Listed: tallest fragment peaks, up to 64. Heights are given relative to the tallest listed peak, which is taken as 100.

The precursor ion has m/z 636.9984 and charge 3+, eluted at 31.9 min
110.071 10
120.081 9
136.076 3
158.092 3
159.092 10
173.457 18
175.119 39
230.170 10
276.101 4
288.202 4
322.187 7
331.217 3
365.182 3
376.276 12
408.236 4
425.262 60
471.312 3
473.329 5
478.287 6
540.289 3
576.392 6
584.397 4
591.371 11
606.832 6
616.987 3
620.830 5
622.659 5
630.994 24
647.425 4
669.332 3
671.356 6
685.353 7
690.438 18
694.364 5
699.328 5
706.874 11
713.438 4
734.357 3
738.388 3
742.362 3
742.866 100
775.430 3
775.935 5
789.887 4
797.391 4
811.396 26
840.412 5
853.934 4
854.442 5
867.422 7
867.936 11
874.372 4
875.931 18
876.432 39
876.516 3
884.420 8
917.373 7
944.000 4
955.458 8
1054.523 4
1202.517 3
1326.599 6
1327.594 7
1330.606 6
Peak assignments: 175.119 y1, 288.202 y2, 425.262 y3, 540.289 y4, 669.332 y5, 789.887 y12²⁺, 331.217 b1, 478.287 b2, 591.371 b3, 690.438 b4, 876.516 b5, 811.396 b11²⁺, 867.936 b12²⁺, 158.092 y1-NH3, 408.236 y3-NH3, 917.373 y7-NH3, 1202.517 y9-NH3, 630.994 precursor-H2O³⁺, 110.071 Imm-H, 120.081 Imm-F, 159.092 Imm-W, 230.170 tag ion
Proposed peptide: [+229.1629]-TFLVWVNEEDHLR plus a sodium ion in place of a proton (+21.982 Da), site not determined
Reliability: 90%
Competing matches: -
Species: Homo sapiens
Measured neutral mass: 1907.973 Da

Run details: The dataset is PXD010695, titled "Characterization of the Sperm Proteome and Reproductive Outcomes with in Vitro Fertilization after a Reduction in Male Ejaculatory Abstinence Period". Sample: Homo sapiens. The sample: material: sperm from semen; clinical group: normal. Peptides were produced with trypsin as the protease. Instrument used: Orbitrap Fusion. Fragmentation used: HCD.